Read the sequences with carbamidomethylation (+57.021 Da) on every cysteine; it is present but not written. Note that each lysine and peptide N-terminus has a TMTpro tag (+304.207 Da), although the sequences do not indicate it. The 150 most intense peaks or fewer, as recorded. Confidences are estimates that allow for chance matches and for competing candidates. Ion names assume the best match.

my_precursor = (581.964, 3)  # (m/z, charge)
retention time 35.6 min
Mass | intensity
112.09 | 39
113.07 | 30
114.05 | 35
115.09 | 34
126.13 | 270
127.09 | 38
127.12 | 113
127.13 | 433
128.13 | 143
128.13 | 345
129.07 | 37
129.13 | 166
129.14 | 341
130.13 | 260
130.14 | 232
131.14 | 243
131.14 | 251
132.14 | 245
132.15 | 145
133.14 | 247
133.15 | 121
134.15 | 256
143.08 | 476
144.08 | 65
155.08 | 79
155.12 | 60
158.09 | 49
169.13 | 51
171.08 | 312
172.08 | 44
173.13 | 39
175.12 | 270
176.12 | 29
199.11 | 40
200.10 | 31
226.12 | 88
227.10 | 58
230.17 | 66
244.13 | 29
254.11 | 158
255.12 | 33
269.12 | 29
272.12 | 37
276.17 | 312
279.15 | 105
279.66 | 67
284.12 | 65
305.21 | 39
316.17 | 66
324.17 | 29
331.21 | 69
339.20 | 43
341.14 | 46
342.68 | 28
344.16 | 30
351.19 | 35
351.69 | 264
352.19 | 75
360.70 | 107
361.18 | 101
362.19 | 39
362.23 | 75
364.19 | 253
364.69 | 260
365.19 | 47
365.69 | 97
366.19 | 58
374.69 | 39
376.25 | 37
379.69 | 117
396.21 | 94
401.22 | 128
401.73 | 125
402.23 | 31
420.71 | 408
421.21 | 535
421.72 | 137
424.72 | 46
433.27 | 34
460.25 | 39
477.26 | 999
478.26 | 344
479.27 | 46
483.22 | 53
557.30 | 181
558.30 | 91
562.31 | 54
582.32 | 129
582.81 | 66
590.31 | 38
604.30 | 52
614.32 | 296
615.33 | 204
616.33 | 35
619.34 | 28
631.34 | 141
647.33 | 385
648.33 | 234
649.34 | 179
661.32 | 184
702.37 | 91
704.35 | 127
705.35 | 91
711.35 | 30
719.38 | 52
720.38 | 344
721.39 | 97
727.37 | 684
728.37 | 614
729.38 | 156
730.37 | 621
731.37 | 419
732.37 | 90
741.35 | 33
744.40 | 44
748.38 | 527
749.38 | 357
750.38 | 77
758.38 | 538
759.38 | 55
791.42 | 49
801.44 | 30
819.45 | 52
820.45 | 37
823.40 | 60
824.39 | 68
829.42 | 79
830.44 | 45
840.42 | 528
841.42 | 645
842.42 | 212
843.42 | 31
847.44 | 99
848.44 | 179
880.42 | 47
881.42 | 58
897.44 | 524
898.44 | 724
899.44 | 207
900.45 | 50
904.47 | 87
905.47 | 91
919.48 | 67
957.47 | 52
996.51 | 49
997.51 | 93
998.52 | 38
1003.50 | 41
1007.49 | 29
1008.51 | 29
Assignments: 175.12: y1 | 361.18: y3 | 460.25: y4 | 557.30: y5 | 279.15: y5++ | 614.32: y6 | 727.37: y7 | 364.19: y7++ | 840.42: y8 | 420.71: y8++ | 897.44: y9 | 996.51: y10 | 362.23: b1 | 477.26: b2 | 590.31: b3 | 647.33: b4 | 748.38: b5 | 847.44: b6 | 904.47: b7 | 158.09: y1-NH3 | 344.16: y3-NH3 | 823.40: y8-NH3 | 880.42: y9-NH3 | 730.37: b5-H2O | 562.31: a3 | 619.34: a4 | 720.38: a5 | 819.45: a6 | 127.09: int(GP-CO) | 143.08: int(P[+15.9949]G-CO) | 155.08: int(GP) | 171.08: int(P[+15.9949]G) | 199.11: int(P[+15.9949]P[+15.9949]-CO) | 227.10: int(P[+15.9949]P[+15.9949]) | 254.11: int(P[+15.9949]GT-H2O) | 272.12: int(P[+15.9949]GT) | 284.12: int(GP[+15.9949]P[+15.9949]) | 341.14: int(GP[+15.9949]P[+15.9949]G) | 112.09: immonium R-NH3 | 305.21: tag ion | 126.13: tag reporter | 127.12: tag reporter | 127.13: tag reporter | 128.13: tag reporter | 128.13: tag reporter | 129.13: tag reporter | 129.14: tag reporter | 130.13: tag reporter | 130.14: tag reporter | 131.14: tag reporter | 131.14: tag reporter | 132.14: tag reporter | 132.15: tag reporter | 133.14: tag reporter | 133.15: tag reporter | 134.15: tag reporter | 144.08: int(P[+15.9949]G-CO) iso1 | 172.08: int(P[+15.9949]G) iso1 | 176.12: y1 iso1 | 255.12: int(P[+15.9949]GT-H2O) iso1 | 279.66: y5++ iso1 | 362.19: y3 iso1 | 478.26: b2 iso1 | 479.27: b2 iso2 | 558.30: y5 iso1 | 615.33: y6 iso1 | 616.33: y6 iso2 | 648.33: b4 iso1 | 721.39: a5 iso1 | 728.37: y7 iso1 | 729.38: y7 iso2 | 731.37: b5-H2O iso1 | 732.37: b5-H2O iso2 | 749.38: b5 iso1 | 750.38: b5 iso2 | 820.45: a6 iso1 | 905.47: b7 iso1
Best candidate: GDP[+15.9949]GTVGP[+15.9949]P[+15.9949]GPVGER
Probability: 0.90
Modified residues: oxidation on P3, oxidation on P8 and oxidation on P9 | Molecular formula: C67[13C]7H119N19[15N]2O27 | Theoretical neutral mass: 1742.8760 Da | Explained intensity: 66% | Cleavages seen: 13 of 14 | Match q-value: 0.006 | From protein: Collagen alpha-2(V) chain (COL5A2, P05997) | Residues: 507-521

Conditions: Species sampled: Homo sapiens. Digested with trypsin. Recorded with HCD fragmentation (instrument: Orbitrap Exploris 480).